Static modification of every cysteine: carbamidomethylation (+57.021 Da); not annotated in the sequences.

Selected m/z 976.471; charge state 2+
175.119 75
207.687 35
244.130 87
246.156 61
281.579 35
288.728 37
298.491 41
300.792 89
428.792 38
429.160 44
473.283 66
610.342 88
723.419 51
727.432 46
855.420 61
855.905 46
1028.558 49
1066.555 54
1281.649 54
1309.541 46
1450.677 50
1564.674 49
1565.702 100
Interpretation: IEPDSESQDEVIHNIAR (99%)
PTMs: none
Formula: C81H130N24O32
Cleavages seen: 8 of 16
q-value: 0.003
Protein: BH3-interacting domain death agonist (Bid, Q9JLT6)
Location: 73-89
Organism: Rattus norvegicus
Precursor neutral mass: 1950.927 Da
What each peak is: {"175.119": "y(1)", "246.156": "y(2)", "473.283": "y(4)", "610.342": "y(5)", "723.419": "y(6)", "1066.555": "y(9)", "1281.649": "y(11)", "855.420": "y(15)++", "429.160": "int(EPDS)"}

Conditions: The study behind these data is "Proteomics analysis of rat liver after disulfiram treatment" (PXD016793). Organism of origin: Rattus norvegicus. Recorded for this sample: strain: Sprague-Dawley; material: liver; treatment: none (standard diet alone); dose: 0 mg/kg body weight; medium: standard diet; time: 12 weeks. Digested with trypsin. Instrument: Q Exactive; fragmentation: HCD.